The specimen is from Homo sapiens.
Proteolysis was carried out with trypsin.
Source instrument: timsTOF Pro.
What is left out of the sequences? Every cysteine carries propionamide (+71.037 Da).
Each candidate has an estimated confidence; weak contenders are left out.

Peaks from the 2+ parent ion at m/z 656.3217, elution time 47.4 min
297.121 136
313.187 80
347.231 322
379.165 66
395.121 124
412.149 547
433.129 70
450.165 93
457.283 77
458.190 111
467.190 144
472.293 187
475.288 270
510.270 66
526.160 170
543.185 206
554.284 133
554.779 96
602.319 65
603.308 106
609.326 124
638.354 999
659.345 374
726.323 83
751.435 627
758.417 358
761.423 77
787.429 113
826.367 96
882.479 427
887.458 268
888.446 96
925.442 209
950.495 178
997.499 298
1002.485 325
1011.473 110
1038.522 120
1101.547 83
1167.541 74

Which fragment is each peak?
b3-H2O at 297.121; y3 at 347.231; YQS internal at 379.165; b4-H2O at 412.149; y4-H2O at 457.283; y4 at 475.288; b5-H2O at 543.185; y9-H2O++ at 554.284; y9-NH3++ at 554.779; y5 at 638.354; y6 at 751.435; y7 at 882.479; y8 at 997.499

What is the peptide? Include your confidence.
EGQDMLYQSLK
Match confidence: high

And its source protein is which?
AP-1 complex subunit beta-1 (AP1B1, Q10567), residues 891 to 901 (other genes whose proteins hold it: 1).

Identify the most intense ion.
The ion y5 gives the peak at m/z 638.354; it corresponds to the last 5 residues (YQSLK), charge 1+.

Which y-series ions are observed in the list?
y3, y4, y5, y6, y7 and y8.

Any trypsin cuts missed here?
No.